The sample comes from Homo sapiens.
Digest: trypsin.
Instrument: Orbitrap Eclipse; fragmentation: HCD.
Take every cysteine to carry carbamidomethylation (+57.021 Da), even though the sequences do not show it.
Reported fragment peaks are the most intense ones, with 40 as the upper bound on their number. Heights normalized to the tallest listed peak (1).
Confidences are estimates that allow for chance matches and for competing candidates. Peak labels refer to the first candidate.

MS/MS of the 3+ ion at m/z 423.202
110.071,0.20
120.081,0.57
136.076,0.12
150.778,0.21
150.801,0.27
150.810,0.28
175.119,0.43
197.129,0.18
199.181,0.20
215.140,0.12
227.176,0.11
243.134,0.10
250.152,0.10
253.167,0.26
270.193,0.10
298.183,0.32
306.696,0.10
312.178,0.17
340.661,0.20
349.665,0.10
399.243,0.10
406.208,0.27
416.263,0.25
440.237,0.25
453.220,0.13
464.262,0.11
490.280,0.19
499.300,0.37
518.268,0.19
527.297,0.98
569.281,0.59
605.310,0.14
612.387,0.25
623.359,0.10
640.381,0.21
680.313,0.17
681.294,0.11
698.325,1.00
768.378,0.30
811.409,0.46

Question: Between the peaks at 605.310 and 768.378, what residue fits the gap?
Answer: The gap comes to 163.068. The residue that fits is tyrosine (Y), residue mass 163.063.

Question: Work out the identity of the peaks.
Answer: 120.081 immonium F; 175.119 y1; 768.378 y6; 110.071 immonium H; 490.280 y4; 605.310 y5; 453.220 y7^2; 136.076 immonium Y

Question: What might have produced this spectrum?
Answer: FNTHYDAIMR [99%]
Probably mixed in: LREQLQLLEEQHR, 4+, precursor 423.74. Ions: 270.193 b2; 312.178 y2; 440.237 y3; 527.297 b4; 569.281 y4; 640.381 b5; 698.325 y5; 811.409 y6